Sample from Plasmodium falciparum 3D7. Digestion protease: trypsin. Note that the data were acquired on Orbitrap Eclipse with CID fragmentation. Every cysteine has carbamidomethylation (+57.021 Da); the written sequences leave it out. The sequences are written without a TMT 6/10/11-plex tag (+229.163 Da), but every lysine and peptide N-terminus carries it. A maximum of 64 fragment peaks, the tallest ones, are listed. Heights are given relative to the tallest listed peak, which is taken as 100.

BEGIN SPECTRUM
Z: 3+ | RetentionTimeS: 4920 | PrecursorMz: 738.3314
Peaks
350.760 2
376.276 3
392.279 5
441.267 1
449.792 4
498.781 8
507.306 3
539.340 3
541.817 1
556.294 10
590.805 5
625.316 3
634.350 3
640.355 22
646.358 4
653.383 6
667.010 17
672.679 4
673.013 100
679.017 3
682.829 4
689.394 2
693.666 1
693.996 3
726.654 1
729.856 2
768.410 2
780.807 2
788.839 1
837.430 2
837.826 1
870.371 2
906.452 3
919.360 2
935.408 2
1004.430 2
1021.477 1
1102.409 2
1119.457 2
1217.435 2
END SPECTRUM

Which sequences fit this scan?
  IKT(ph)DDS(ph)S(ph)DNYK (98%)

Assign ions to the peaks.
350.760: b2++; 376.276: y1; 392.279: b3-H3PO4++; 441.267: b3++; 449.792: b4-H3PO4++; 498.781: b4++; 507.306: b5-H3PO4++; 539.340: y2; 556.294: b5++; 590.805: b6-H3PO4++; 653.383: y3; 768.410: y4; 780.807: b8++; 788.839: b9-H3PO4++; 837.430: y5-H3PO4; 837.826: b9++; 870.371: b10-H3PO4++; 919.360: b10++; 935.408: y5; 1004.430: y6-H3PO4; 1102.409: y6; 1119.457: y7-H3PO4; 1217.435: y7

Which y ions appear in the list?
y1, y2, y3, y4, y5, y6 and y7.

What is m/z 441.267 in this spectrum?
The signal at m/z 441.267 corresponds to b3++, namely the first 3 residues (IKT), charge 2+.

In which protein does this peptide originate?
DnaJ protein, putative (PF3D7_1005600, C6S3C2), residues 684 to 694.